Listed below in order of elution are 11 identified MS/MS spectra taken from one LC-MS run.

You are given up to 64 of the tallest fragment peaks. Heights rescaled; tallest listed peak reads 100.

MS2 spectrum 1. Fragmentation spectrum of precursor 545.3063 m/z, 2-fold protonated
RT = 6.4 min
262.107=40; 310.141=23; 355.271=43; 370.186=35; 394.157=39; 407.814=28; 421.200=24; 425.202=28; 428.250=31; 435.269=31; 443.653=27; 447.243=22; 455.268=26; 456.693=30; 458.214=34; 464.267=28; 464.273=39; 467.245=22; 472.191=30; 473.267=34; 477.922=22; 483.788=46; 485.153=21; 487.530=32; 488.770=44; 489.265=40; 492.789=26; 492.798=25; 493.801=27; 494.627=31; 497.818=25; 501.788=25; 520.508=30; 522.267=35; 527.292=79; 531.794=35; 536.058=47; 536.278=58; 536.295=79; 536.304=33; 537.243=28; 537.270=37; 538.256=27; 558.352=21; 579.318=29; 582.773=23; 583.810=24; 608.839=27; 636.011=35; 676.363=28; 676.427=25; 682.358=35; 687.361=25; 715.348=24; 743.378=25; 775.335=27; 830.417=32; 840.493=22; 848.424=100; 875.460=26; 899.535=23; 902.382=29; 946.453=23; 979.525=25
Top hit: IKIRAGGSGSGS (prob. 0.99)
Bond coverage: 4 of 11 | Protein's organism: Mus musculus | Precursor neutral mass: 1088.598 Da
Peak annotations: b(3) (355.271), y(5) (394.157), b(10)-H2O²⁺ (455.268), b(10)²⁺ (464.273), prec-H2O²⁺ (536.295), y(10)-H2O (830.417), y(10) (848.424)

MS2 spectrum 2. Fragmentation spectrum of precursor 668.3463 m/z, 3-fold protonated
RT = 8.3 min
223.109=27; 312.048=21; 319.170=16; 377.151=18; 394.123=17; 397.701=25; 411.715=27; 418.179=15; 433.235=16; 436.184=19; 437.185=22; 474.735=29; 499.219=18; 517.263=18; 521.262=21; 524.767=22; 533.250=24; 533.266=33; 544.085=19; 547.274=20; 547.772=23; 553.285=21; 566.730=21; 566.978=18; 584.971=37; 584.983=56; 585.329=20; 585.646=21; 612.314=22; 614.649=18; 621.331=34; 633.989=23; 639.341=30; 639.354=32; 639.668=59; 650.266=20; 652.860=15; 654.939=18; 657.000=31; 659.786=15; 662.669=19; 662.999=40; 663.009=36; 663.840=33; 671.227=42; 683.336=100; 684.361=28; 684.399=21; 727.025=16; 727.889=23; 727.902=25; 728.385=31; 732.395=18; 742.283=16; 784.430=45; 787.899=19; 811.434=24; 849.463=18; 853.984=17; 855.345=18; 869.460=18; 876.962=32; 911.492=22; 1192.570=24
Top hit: SYGQLKSGGSQVKSYGQTK (prob. 0.90)
Bond coverage: 9 of 18 | Precursor neutral mass: 2002.017 Da
Peak annotations: a(2) (223.109), y(7)-NH3²⁺ (397.701), b(4)-H2O (418.179), y(4) (433.235), b(4) (436.184), b(11)²⁺ (547.274), b(11)²⁺ M+1 (547.772), y(17)³⁺ (584.983), y(18)³⁺ (639.341), prec-NH3³⁺ (662.669), prec-NH3³⁺ M+1 (662.999), prec-NH3³⁺ M+1 (663.009), y(13)²⁺ (663.840), y(6) (683.336), y(14)²⁺ (727.889), y(14)²⁺ M+1 (728.385), y(15)²⁺ (784.430), y(7) (811.434), y(17)²⁺ (876.962)

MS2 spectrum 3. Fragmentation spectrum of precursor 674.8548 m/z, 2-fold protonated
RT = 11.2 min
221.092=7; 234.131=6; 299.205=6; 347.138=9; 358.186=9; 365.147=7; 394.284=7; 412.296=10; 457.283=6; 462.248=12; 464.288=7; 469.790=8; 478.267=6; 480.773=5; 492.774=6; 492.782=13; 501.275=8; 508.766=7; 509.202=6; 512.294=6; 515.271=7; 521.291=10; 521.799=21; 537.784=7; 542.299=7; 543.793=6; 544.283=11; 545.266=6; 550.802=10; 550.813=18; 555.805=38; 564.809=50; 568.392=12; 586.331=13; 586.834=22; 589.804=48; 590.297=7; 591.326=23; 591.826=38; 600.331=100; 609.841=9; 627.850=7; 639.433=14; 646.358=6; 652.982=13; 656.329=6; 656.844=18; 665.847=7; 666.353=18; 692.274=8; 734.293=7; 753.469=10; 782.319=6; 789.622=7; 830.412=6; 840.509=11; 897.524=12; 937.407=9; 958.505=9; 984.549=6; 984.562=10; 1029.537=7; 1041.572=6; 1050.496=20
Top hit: GIKIRAGGSGSGSAM (prob. 0.99)
Bond coverage: 12 of 14 | Protein's organism: Mus musculus | Precursor neutral mass: 1347.695 Da
Peak annotations: y(2) (221.092), b(3) (299.205), y(4)-H2O (347.138), y(4) (365.147), b(4)-H2O (394.284), b(4) (412.296), b(11)²⁺ (492.782), y(6) (509.202), b(12)-H2O²⁺ (512.294), b(12)²⁺ (521.291), b(13)-H2O²⁺ (555.805), b(13)²⁺ (564.809), b(5) (568.392), y(13)²⁺ (589.804), b(14)-H2O²⁺ (591.326), b(14)-NH3²⁺ (591.826), b(14)²⁺ (600.331), b(6) (639.433), prec-H2O²⁺ (665.847), prec-NH3²⁺ (666.353), y(9)-H2O (692.274), b(8) (753.469), b(9) (840.509), b(10) (897.524), y(11) (937.407), b(11) (984.562), b(12) (1041.572), y(12) (1050.496)

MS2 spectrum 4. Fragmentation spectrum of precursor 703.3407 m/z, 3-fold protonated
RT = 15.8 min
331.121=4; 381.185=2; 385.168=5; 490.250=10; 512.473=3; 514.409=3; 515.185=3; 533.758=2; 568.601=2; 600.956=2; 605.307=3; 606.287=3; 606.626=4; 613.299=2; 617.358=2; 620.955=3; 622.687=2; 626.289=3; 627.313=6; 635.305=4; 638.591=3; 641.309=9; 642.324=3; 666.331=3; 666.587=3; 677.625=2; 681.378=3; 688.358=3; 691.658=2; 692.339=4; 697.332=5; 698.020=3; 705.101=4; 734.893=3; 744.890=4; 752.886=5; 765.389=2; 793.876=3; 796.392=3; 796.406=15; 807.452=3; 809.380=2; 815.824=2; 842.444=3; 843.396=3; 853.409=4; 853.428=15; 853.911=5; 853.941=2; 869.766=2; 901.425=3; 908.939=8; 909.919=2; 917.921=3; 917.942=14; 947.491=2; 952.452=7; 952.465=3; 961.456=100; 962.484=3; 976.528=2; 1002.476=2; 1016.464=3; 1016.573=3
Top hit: SVSENSWSNFKSKHPSSIS (prob. 0.90)
Bond coverage: 8 of 18 | Protein's organism: Mus musculus | Precursor neutral mass: 2107.000 Da
Peak annotations: b(4)-H2O (385.168), y(5) (490.250), y(6) (627.313), y(17)³⁺ (641.309), prec-H2O³⁺ (697.332), y(13)²⁺ (752.886), y(14)²⁺ (796.392), y(8) (842.444), y(15)²⁺ (853.428), y(16)-H2O²⁺ (908.939), y(16)²⁺ (917.942), y(17)-H2O²⁺ (952.452), y(17)²⁺ (961.456), y(18)-NH3²⁺ (1002.476)

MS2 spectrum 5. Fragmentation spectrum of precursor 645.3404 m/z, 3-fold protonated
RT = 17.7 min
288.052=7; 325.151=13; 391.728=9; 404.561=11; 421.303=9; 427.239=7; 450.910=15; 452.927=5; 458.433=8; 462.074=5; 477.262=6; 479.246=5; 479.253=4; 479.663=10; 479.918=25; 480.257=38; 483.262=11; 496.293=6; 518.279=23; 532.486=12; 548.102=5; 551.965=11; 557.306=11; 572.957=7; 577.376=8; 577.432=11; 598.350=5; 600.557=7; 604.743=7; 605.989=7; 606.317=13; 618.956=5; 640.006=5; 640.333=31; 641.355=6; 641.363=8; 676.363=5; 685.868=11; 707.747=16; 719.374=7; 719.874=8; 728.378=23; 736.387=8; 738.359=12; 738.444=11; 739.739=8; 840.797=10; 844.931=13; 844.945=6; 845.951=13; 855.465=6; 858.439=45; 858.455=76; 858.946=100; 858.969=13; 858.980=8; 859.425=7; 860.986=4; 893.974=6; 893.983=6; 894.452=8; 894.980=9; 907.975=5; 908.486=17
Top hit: GRHKFRPSFPASSPYVT (prob. 0.90)
Bond coverage: 6 of 16 | Precursor neutral mass: 1932.999 Da
Peak annotations: b(6)²⁺ (391.728), y(4) (479.253), b(9)²⁺ (557.306), b(11)²⁺ (641.355), b(12)-NH3²⁺ (676.363), b(13)-H2O²⁺ (719.374), b(13)-NH3²⁺ (719.874), b(13)²⁺ (728.378), b(15)²⁺ (858.439), b(16)²⁺ (907.975)

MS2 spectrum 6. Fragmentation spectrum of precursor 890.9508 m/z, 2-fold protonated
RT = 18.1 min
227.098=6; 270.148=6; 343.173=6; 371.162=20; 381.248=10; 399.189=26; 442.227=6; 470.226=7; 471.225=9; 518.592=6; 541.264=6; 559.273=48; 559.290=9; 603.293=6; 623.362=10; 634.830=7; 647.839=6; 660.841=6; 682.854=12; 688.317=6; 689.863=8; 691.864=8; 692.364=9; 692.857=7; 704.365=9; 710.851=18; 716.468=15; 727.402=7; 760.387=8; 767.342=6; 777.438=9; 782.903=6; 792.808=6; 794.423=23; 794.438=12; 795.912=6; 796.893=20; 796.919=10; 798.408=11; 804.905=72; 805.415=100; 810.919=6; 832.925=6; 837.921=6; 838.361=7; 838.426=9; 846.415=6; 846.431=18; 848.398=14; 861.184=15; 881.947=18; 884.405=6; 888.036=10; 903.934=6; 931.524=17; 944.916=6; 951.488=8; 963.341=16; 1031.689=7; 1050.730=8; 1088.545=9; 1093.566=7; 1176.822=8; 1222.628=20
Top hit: TAPEPAKVPTTEPSGEVA (prob. 0.90)
Bond coverage: 8 of 17 | Protein's organism: Mus musculus | Precursor neutral mass: 1779.887 Da
Peak annotations: b(3) (270.148), b(4) (399.189), PSGEV internal (470.226), y(6)-H2O (541.264), y(6) (559.273), y(13)-NH3²⁺ (634.830), y(14)-H2O²⁺ (682.854), y(7) (688.317), y(14)²⁺ (691.864), y(14)²⁺ M+1 (692.364), b(8) (794.438), y(16)-H2O²⁺ (795.912), b(16)²⁺ (796.893), y(16)²⁺ (804.905), b(17)-NH3²⁺ (837.921), b(17)-NH3²⁺ M+1 (838.426), b(17)²⁺ (846.431), prec-H2O²⁺ (881.947), b(12) (1222.628)

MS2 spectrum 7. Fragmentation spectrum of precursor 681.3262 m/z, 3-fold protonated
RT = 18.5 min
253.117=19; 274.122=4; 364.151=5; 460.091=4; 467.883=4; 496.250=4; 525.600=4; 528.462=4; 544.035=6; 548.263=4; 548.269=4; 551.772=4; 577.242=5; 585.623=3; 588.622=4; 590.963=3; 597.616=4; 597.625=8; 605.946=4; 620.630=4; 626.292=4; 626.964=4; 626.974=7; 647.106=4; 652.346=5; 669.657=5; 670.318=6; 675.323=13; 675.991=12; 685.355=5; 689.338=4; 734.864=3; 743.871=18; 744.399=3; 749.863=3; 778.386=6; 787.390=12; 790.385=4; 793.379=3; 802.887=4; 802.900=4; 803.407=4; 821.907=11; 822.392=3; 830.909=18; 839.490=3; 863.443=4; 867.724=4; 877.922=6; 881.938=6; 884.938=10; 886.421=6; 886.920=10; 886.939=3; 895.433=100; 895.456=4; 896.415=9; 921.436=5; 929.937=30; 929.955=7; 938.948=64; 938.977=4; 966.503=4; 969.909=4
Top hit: SWSNFKSKHPSSISSESF (prob. 0.90)
Bond coverage: 7 of 17 | Protein's organism: Mus musculus | Precursor neutral mass: 2040.957 Da
Peak annotations: y(2) (253.117), b(2) (274.122), y(3)-H2O (364.151), b(9)²⁺ (551.772), prec-H2O³⁺ (675.323), b(13)-H2O²⁺ (734.864), b(13)²⁺ (743.871), b(14)-H2O²⁺ (778.386), b(14)²⁺ (787.390), b(15)-H2O²⁺ (821.907), b(15)-NH3²⁺ (822.392), b(15)²⁺ (830.909), y(16)²⁺ (884.938), b(16)-H2O²⁺ (886.421), b(16)-NH3²⁺ (886.920), b(16)²⁺ (895.433), b(17)-H2O²⁺ (929.937), b(17)²⁺ (938.948)

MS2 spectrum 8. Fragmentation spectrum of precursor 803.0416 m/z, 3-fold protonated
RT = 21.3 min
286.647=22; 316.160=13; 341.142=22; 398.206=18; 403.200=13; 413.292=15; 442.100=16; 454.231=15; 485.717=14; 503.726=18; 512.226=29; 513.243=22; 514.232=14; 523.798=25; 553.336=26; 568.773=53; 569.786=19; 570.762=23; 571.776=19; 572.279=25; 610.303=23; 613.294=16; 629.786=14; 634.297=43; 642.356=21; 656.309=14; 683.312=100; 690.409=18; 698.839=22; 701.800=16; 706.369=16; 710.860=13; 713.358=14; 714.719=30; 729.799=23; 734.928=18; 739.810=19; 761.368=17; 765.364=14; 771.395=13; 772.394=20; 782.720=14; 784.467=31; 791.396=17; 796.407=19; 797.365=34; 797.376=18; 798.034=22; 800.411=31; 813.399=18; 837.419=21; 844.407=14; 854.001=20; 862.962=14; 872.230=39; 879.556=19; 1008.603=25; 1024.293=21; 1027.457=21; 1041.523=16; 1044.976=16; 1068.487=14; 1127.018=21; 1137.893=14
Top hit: RDPEGQPGGELMLGGTDSKYYH (prob. 0.90)
Bond coverage: 9 of 21 | Precursor neutral mass: 2406.103 Da
Peak annotations: PGGEL internal (454.231), y(8)²⁺ (485.717), b(10)²⁺ (512.226), y(9)²⁺ (514.232), b(11)²⁺ (568.773), y(10)²⁺ (570.762), y(4) (610.303), b(12)²⁺ (634.297), b(6) (683.312), prec-NH3³⁺ (797.365), y(9) (1027.457), b(20)²⁺ (1044.976), y(20)²⁺ (1068.487)

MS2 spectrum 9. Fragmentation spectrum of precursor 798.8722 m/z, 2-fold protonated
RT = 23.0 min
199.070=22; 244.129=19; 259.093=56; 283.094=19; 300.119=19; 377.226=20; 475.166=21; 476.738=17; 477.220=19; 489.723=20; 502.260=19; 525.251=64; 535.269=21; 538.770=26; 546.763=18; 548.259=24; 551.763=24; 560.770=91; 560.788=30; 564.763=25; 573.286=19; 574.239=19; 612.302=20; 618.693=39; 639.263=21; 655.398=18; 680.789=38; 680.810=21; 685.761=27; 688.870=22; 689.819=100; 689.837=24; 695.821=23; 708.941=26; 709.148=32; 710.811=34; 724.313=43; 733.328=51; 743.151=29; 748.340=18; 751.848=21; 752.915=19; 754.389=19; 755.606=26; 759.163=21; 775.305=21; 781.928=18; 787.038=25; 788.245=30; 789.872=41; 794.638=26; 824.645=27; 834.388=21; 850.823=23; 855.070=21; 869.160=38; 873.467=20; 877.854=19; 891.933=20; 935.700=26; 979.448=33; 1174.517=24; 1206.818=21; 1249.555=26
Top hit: SFGIKGGSDEAAEESL (prob. 0.90)
Bond coverage: 5 of 15 | Precursor neutral mass: 1595.730 Da
Peak annotations: y(4) (477.220), b(11)²⁺ (525.251), y(5) (548.259), b(12)-H2O²⁺ (551.763), b(12)²⁺ (560.770), b(14)-H2O²⁺ (680.810), b(14)²⁺ (689.819), b(15)²⁺ (733.328), y(7) (748.340), prec-H2O²⁺ (789.872), y(12)-H2O (1174.517)

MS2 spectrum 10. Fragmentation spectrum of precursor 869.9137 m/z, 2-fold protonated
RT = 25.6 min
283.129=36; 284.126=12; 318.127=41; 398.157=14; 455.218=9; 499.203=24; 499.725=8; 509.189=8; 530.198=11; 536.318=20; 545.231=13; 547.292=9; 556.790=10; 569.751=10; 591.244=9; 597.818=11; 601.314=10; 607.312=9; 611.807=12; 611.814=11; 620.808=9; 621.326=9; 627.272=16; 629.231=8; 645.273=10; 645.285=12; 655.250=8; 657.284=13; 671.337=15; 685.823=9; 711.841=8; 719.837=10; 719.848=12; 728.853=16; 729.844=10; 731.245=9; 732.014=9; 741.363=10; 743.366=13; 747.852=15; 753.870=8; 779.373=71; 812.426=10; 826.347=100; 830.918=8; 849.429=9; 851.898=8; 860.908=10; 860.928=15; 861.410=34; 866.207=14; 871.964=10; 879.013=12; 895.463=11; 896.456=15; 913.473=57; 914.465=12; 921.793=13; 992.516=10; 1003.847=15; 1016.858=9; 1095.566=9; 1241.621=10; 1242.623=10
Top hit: ILAHTEFTPTETDTY (prob. 0.99)
Bond coverage: 7 of 14 | Protein's organism: Mus musculus | Precursor neutral mass: 1737.813 Da
Peak annotations: y(2) (283.129), TDT internal (318.127), y(3) (398.157), y(4) (499.203), b(5) (536.318), b(10)-H2O²⁺ (547.292), b(11)-H2O²⁺ (611.807), b(11)²⁺ (620.808), PTETDT internal (645.273), b(12)²⁺ (671.337), b(13)-H2O²⁺ (719.848), b(13)²⁺ (728.853), b(14)²⁺ (779.373), b(7) (812.426), y(7) (826.347), prec-H2O²⁺ (860.908), prec-NH3²⁺ (861.410), b(8)-H2O (895.463), b(8) (913.473), b(9)-H2O (992.516)

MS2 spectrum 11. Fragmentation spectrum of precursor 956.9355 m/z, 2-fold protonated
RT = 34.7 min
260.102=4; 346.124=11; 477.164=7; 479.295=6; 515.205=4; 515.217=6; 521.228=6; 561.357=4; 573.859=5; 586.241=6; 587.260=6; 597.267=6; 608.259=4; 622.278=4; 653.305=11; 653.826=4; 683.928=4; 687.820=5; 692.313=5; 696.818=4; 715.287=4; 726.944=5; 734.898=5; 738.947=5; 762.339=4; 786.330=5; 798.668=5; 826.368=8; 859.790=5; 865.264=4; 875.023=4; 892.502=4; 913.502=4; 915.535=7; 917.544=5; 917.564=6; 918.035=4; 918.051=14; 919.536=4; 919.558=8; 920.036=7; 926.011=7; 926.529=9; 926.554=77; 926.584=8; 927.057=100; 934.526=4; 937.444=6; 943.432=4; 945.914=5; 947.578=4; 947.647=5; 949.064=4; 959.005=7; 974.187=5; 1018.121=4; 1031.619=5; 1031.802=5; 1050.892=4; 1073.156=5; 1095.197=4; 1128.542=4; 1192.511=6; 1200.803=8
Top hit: (+42.01)-TDQQAEARSYLSEEMI (prob. 0.90)
Bond coverage: 7 of 15 | Protein's organism: Mus musculus | Precursor neutral mass: 1911.856 Da
Peak annotations: b(4) (515.205), y(4) (521.228), b(5) (586.241), y(5) (608.259), b(11)²⁺ (653.305), b(12)-H2O²⁺ (687.820), b(12)²⁺ (696.818), b(6) (715.287), b(7) (786.330), b(10) (1192.511)

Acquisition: Organism of origin: Mus musculus. Experimental condition: material: muscle; extract: endogenous peptide extract. Prep note: protease digestion skipped. Measurements were performed with timsTOF HT as the instrument.